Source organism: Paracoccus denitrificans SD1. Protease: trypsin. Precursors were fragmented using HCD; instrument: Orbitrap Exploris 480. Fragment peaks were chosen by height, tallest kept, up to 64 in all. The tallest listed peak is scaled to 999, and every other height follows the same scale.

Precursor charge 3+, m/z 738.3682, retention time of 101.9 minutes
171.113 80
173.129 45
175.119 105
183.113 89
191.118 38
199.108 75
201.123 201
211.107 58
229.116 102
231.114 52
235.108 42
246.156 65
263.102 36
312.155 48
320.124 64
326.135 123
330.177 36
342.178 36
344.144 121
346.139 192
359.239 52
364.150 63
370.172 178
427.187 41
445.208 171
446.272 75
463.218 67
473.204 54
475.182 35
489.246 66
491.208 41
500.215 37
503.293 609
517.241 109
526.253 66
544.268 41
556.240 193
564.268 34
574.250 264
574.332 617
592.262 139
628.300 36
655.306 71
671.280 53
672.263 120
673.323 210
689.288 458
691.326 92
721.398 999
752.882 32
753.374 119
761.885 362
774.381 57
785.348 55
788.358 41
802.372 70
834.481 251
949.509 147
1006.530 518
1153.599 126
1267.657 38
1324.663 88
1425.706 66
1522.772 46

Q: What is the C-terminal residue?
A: R, that is, arginine.

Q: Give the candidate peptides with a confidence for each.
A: EVDFTVPTGNFGDIFAGSIAR (99%)

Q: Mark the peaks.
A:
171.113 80 int(PT-CO)
173.129 45 ?
175.119 105 y(1)
183.113 89 ?
191.118 38 ?
199.108 75 int(PT)
201.123 201 a(2)
211.107 58 b(2)-H2O
229.116 102 b(2)
231.114 52 ?
235.108 42 int(DF-CO)
246.156 65 y(2)
263.102 36 int(DF)
312.155 48 ?
320.124 64 int(FGD)
326.135 123 b(3)-H2O
330.177 36 ?
342.178 36 ?
344.144 121 b(3)
346.139 192 int(DFT-H2O)
359.239 52 y(3)
364.150 63 int(DFT)
370.172 178 int(PTGN)
427.187 41 ?
445.208 171 ?
446.272 75 y(4)
463.218 67 a(4)
473.204 54 b(4)-H2O
475.182 35 ?
489.246 66 ?
491.208 41 b(4)
500.215 37 ?
503.293 609 y(5)
517.241 109 int(PTGNF)
526.253 66 ?
544.268 41 ?
556.240 193 ?
564.268 34 a(5)
574.250 264 b(5)-H2O
574.332 617 y(6)
592.262 139 b(5)
628.300 36 ?
655.306 71 ?
671.280 53 ?
672.263 120 ?
673.323 210 b(6)-H2O
689.288 458 ?
691.326 92 b(6)
721.398 999 y(7)
752.882 32 y(15)-H2O(2+)
753.374 119 y(15)-NH3(2+)
761.885 362 y(15)(2+)
774.381 57 ?
785.348 55 ?
788.358 41 ?
802.372 70 ?
834.481 251 y(8)
949.509 147 y(9)
1006.530 518 y(10)
1153.599 126 y(11)
1267.657 38 ?
1324.663 88 y(13)
1425.706 66 y(14)
1522.772 46 y(15)